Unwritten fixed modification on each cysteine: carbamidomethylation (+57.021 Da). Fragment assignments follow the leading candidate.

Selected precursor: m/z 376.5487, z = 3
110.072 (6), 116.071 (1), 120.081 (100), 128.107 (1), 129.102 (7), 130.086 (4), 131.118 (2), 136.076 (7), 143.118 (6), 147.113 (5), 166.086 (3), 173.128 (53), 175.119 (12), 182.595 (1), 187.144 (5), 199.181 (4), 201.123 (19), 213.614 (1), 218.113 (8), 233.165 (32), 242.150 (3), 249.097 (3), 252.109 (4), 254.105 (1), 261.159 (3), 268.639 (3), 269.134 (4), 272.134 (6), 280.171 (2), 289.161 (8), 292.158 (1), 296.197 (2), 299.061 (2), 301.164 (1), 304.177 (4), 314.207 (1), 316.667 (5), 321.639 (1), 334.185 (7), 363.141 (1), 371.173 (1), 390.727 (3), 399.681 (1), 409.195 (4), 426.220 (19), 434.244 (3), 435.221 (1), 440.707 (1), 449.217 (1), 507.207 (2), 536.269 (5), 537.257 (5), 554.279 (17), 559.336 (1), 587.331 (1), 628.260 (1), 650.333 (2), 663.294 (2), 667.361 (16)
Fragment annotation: {"y(1)": 175.12, "y(2)": 289.16, "y(3)": 426.22, "y(3)^2": 213.61, "y(4)": 554.28, "y(5)": 667.36, "y(5)^2": 334.19, "y(6)^2": 390.73, "y(7)^2": 434.24, "b(2)": 261.16, "y(2)-17": 272.13, "y(3)-17": 409.20, "y(4)-18": 536.27, "y(4)-17": 537.26, "y(5)-17": 650.33, "a(2)": 233.17, "internal IS-28": 173.13, "internal IS": 201.12, "internal LQ": 242.15, "internal HN": 252.11, "internal ISL-18": 296.20, "internal ISL": 314.21, "imm(H)": 110.07, "imm(F)": 120.08}
Peptide: FISLLQHNR
Estimated confidence: 99%
PTMs: none | Chemical formula: C51H82N16O13 | Precursor error: -0.4 ppm | Matched intensity: 78% | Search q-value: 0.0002 | Source protein: dTDP-D-glucose 4,6-dehydratase (TGDS, O95455) | Position in protein: 210-218 | Organism: Homo sapiens | Precursor neutral mass: 1126.624 Da | Order not shown by the fragments: F1-I2

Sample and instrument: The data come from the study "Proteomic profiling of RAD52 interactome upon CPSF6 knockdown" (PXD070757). The analysed material came from Homo sapiens. Conditions of this sample: strain: HEK293T; material: cells; genotype: control shRNA; extract: anti-FLAG immunoprecipitation. Protease used: trypsin. Spectra were acquired by HCD fragmentation; the instrument was Q Exactive.